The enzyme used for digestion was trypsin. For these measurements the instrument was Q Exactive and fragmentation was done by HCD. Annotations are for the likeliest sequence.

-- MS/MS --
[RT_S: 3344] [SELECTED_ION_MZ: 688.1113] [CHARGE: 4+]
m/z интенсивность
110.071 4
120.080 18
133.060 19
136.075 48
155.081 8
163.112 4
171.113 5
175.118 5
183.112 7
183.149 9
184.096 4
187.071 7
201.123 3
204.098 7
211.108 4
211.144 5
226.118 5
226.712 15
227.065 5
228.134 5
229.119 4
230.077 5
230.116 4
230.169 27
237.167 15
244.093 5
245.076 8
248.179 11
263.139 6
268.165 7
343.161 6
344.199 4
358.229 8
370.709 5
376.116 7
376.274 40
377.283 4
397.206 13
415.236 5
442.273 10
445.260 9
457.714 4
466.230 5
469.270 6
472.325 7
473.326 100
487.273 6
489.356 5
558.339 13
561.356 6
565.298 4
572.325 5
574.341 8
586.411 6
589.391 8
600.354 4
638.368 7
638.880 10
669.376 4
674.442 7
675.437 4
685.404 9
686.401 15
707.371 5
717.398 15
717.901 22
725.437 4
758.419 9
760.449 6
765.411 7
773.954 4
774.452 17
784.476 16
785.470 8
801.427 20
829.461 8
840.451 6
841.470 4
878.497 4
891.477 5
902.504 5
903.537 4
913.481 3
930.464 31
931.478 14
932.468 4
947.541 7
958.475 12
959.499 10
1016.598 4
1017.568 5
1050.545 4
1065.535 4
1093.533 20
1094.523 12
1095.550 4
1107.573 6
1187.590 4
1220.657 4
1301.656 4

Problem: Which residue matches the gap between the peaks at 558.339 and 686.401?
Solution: The separation is 128.062, consistent with glutamine (Q) at residue mass 128.059.

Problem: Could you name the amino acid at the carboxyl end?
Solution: Lysine, i.e. K.

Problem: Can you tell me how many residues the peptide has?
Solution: The peptide is 20 residues long.

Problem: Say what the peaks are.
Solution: 136.075: immonium Y | 230.169: cleaved tag | 237.167: y2^2+ | 268.165: internal PGL | 358.229: b1 | 376.116: internal MED | 376.274: y1 | 377.283: y1 isotope | 397.206: internal PGLE | 445.260: b2 | 473.326: y2 | 558.339: b3 | 586.411: y3 | 669.376: b4-NH3 | 686.401: b4 | 801.427: b5 | 930.464: b6 | 931.478: b6 isotope | 932.468: b6 2nd isotope | 1065.535: a7 | 1093.533: b7 | 1094.523: b7 isotope | 1187.590: y19-H2O^2+

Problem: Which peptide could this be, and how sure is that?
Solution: (tmt)-QSIQDEYPGLESVMEDLLPK(tmt)
Assignment confidence: 99%

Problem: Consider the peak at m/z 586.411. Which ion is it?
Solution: You are looking at y3 at m/z 586.411, which corresponds to the last 3 residues (LPK), charge 1+.

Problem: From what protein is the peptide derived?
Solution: PUA domain-containing protein (AN1_LOCUS987, A0A654E944), residues 26 to 45; number of other genes with the same peptide: 1.

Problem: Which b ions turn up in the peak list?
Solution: b1, b2, b3, b4, b5, b6 and b7.

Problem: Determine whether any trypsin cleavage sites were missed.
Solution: No.